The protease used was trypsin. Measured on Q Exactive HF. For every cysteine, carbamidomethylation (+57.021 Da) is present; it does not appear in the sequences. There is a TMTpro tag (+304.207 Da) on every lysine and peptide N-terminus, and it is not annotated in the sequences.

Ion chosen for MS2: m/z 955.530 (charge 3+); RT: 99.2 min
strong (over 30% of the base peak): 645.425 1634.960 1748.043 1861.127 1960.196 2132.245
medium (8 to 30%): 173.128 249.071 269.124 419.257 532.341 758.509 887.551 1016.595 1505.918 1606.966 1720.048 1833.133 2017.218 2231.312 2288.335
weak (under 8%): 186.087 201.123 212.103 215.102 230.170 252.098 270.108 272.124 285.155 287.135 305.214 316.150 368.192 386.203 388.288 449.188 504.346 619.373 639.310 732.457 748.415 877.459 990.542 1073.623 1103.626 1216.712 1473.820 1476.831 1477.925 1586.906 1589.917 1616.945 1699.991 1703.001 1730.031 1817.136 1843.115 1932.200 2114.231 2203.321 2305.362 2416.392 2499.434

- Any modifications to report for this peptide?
  No, there is none to report.

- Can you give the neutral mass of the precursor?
  It is 2863.568 Da, since (m/z − 1.00728) × 3 gives that value.

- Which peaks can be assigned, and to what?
  1861.127 is b11 | 1748.043 is b10 | 1634.960 is b9 | 2132.245 is b14 | 1960.196 is b12 | 645.425 is b3 | 1505.918 is b8 | 758.509 is b4 | 532.341 is b2 | 887.551 is b5 | 2231.312 is b15 | 1720.048 is a10 | 173.128 is int(TV-CO) | 269.124 is int(GQT-H2O) | 1016.595 is b6 | 2288.335 is b16 | 419.257 is b1 | 1606.966 is a9 | 249.071 is y2 | 2017.218 is b13 | 1833.133 is a11 | 619.373 is int(EGK) | 201.123 is int(TV) | 1932.200 is a12 | 287.135 is int(GQT) | 748.415 is int(EEGK) | 186.087 is int(GQ) | 272.124 is int(VGD) | 1843.115 is b11-H2O | 215.102 is int(DV) | 2114.231 is b14-H2O | 1730.031 is b10-H2O | 2203.321 is a15 | 1616.945 is b9-H2O | 2499.434 is b18-H2O | 305.214 is cleaved tag | 2416.392 is b17 | 504.346 is a2 | 1073.623 is b7 | 386.203 is int(VGQT) | 449.188 is y4 | 1477.925 is a8 | 285.155 is int(VGQ) | 316.150 is int(TVD) | 732.457 is int(GKEI)

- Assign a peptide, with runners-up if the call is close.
  #1 NIILEEGKEILVGDVGQTVDD (confident, 99%)

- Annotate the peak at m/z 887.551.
  The signal at m/z 887.551 corresponds to b5, namely the first 5 residues (NIILE), charge 1+.

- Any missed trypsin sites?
  1; cleavage was missed after K8.

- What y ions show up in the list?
  y2 and y4.

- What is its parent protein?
  Cofilin-1 (Cfl1, P45592), residues 46 to 66 (not unique: other genes encoding it, 1).